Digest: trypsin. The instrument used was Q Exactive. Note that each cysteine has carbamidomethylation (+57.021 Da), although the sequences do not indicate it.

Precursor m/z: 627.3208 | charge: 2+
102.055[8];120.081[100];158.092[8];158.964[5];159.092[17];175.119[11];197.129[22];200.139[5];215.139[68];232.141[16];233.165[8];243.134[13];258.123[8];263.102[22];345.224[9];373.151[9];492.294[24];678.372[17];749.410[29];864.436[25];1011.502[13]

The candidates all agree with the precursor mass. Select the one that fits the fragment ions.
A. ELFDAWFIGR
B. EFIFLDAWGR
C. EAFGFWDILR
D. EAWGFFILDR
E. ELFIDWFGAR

A, that is, ELFDAWFIGR.

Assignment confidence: very high
Fragment ions: 175.119 = y1, 232.141 = y2, 345.224 = y3, 492.294 = y4, 678.372 = y5, 749.410 = y6, 864.436 = y7, 1011.502 = y8, 243.134 = b2, 158.092 = y1-NH3, 102.055 = a1, 215.139 = a2, 258.123 = AW internal, 263.102 = FD internal, 373.151 = DAW internal, 120.081 = imm(F), 159.092 = imm(W)